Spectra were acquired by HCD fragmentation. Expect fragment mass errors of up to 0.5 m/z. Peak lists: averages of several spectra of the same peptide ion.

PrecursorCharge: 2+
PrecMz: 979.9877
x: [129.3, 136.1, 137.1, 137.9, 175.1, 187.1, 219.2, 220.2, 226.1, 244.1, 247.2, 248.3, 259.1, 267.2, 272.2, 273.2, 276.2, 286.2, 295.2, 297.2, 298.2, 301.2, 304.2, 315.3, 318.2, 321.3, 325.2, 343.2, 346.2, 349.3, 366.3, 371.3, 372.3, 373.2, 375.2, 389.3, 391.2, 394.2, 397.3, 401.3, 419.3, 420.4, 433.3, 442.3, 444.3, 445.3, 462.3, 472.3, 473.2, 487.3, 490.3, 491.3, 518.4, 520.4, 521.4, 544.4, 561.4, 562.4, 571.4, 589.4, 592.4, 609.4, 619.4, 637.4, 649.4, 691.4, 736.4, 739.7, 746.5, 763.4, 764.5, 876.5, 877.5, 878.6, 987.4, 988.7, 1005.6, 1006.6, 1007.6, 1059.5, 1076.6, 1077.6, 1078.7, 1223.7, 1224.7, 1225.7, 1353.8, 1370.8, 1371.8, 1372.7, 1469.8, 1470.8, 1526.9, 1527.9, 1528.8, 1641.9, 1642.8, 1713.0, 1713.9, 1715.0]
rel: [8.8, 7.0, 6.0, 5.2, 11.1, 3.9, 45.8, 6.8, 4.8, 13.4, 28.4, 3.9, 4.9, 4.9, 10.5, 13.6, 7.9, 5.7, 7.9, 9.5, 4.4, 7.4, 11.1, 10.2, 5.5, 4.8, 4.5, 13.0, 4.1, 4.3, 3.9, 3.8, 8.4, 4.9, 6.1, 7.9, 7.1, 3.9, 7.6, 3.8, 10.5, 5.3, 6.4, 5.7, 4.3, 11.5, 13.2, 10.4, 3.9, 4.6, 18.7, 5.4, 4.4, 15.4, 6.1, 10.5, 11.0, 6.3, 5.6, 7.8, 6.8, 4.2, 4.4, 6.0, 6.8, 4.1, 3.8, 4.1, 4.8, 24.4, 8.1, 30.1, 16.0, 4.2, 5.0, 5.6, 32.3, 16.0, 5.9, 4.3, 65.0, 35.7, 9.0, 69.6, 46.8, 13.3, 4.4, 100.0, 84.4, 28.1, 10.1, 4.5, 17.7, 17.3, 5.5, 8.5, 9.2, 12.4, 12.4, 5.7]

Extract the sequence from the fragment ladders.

The precursor sits at m/z 979.9877 with charge 2+, so the neutral mass is 1957.961 Da.

Reading the y ions from the C-terminus, with water plus a proton (19.018) as the start:
y1 175.1: +156.1 = R
y2 276.2: +101.1 = T
y3 389.3: +113.1 = L/I
y4 520.4: +131.1 = M
y5 649.4: +129.0 = E
y6 763.4: +114.0 = N
y7 876.5: +113.1 = L/I
y8 1005.6: +129.1 = E
y9 1076.6: +71.0 = A
y10 1223.7: +147.1 = F
y11 1370.8: +147.1 = F
y12 1469.8: +99.0 = V
y13 1526.9: +57.1 = G
y14 1641.9: +115.0 = D
y15 1713.0: +71.1 = A
Last y ion to whole peptide (MH+): 246.0 = a gap consistent with D + M, or F + V, or M(+15.99) + V

The b ladder begins at 1.007 (a proton) and is read from the N-terminus:
b2 247.2: +246.2 = a gap consistent with D + M, or F + V, or M(+15.99) + V
b3 318.2: +71.0 = A
b4 433.3: +115.1 = D
b5 490.3: +57.0 = G
b6 589.4: +99.1 = V
b7 736.4: +147.0 = F

That gives {246.2}ADGVFFAELNEMLTR; these steps do not settle the rest. Any L could be I.

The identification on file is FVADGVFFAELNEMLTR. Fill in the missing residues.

FV accounts for the 246.2 gap (calc. 246.137).
Total: 1957.961 Da calculated, 1957.961 Da from the precursor.

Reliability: confident, 99%
Marked peaks: {"y11": 1370.8, "y11 isotope": 1371.8, "y10": 1223.7, "y9": 1076.6, "y10 isotope": 1224.7, "a2": 219.2, "y9 isotope": 1077.6, "y8": 1005.6, "y7": 876.5, "b2": 247.2, "y6": 763.4, "b5": 490.3, "y13": 1526.9, "y13 isotope": 1527.9, "y8 isotope": 1006.6, "y7 isotope": 877.5, "y4": 520.4, "a5": 462.3, "y15": 1713.0, "y15 isotope": 1713.9, "y1": 175.1, "a6": 561.4, "b5-H2O": 472.3, "y12": 1469.8, "y14 isotope": 1642.8, "y14": 1641.9, "y3-NH3": 372.3, "y6 isotope": 764.5, "y2": 276.2, "y3": 389.3, "b6": 589.4, "b3-NH3": 301.2, "y5": 649.4, "b4": 433.3, "y4 isotope": 521.4, "b6-H2O": 571.4, "b3": 318.2, "b5 isotope": 491.3, "y12 isotope": 1470.8, "y11-NH3": 1353.8, "y9-NH3": 1059.5, "b5-H2O isotope": 473.2, "y3-H2O": 371.3, "b7": 736.4}